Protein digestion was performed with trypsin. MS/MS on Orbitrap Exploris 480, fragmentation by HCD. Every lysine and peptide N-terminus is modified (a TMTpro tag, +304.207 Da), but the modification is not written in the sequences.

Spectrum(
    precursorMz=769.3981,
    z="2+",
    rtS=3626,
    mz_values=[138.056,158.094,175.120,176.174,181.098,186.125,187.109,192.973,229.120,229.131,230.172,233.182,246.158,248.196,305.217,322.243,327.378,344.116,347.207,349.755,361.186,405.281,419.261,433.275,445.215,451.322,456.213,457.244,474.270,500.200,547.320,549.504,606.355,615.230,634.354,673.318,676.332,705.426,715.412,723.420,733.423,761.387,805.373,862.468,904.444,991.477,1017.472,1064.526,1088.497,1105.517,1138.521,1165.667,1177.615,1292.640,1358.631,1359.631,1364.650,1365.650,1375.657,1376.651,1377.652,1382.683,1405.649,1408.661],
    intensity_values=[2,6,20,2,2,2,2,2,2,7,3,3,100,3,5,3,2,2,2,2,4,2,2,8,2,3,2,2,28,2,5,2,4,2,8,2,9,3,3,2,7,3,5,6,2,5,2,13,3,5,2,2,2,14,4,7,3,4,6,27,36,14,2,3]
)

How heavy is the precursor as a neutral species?
1536.782 Da [(m/z − 1.00728) × 2].

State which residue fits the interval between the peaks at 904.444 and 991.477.
Peak-to-peak difference 87.033; matches serine (S), residue mass 87.032.

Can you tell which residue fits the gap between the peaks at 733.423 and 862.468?
A difference of 129.045 is observed; it matches glutamate (E), residue mass 129.043.

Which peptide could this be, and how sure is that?
QNSVESDLDAR
Conf.: confident

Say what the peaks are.
y1 175.120
y2 246.158
y3 361.186
y4 474.270
y6 676.332
y7 805.373
y8 904.444
y9 991.477
y10 1105.517
b1 433.275
b2 547.320
b3 634.354
b4 733.423
b5 862.468
b7 1064.526
b8 1177.615
b9 1292.640
y1-NH3 158.094
y2-NH3 229.131
y4-NH3 457.244
y10-NH3 1088.497
b4-H2O 715.412
a1 405.281
a3 606.355
a4 705.426
int(SV) 187.109
int(VE) 229.120
intact tag 305.217